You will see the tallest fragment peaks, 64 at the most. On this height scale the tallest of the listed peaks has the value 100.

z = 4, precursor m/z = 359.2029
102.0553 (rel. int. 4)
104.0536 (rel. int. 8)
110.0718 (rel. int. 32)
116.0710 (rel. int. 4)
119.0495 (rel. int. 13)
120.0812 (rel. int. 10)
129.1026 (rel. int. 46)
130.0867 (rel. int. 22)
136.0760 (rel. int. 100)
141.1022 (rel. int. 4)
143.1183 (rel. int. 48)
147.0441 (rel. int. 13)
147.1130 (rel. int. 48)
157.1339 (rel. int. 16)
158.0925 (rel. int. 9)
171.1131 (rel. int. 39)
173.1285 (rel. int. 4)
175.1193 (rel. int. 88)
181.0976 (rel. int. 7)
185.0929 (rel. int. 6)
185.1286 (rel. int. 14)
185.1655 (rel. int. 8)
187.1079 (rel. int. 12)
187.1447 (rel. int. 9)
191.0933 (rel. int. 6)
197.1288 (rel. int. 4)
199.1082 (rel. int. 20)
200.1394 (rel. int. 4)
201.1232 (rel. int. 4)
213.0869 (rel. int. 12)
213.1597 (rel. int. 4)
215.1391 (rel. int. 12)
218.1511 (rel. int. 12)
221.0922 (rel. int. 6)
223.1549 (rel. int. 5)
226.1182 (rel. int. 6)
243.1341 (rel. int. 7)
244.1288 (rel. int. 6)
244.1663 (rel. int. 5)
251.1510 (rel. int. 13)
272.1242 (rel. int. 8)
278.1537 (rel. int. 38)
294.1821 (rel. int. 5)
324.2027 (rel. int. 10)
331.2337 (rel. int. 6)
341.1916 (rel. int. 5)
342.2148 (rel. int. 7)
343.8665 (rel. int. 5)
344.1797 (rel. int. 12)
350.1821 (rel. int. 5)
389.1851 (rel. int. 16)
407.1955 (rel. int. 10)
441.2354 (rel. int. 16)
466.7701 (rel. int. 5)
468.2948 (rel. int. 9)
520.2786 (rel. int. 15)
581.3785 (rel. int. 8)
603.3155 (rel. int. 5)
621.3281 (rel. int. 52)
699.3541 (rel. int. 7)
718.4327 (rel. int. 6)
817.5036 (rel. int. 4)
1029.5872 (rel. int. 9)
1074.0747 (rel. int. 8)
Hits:
#1 YGLAPDVHLHIAK (0.99)
Mods: none
Mass error: -0.1 ppm
Bond coverage: 10 of 12
Organism: Streptomyces rimosus
Neutral mass: 1432.782 Da
Fragment matches: 110.0718: H immonium, 129.1026: y1-H2O+, 130.0867: y1-NH3+, 136.0760: Y immonium, 147.1130: y1+, 200.1394: y2-H2O+, 201.1232: y2-NH3+, 218.1511: y2+, 221.0922: b2+, 331.2337: y3+, 343.8665: y9+++, 466.7701: y8++, 468.2948: y4+, 581.3785: y5+, 699.3541: int PDVHLH, 718.4327: y6+, 817.5036: y7+, 1029.5872: y9+

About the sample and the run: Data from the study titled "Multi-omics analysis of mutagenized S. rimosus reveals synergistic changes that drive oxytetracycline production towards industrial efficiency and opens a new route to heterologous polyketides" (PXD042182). The sample material stems from Streptomyces rimosus subsp. rimosus. Conditions of this sample: material: cells. Digestion protease: trypsin. These spectra were measured on Q Exactive HF. Peaks come from MaxQuant's processed lists, in which most multiply charged fragments are given as 1+.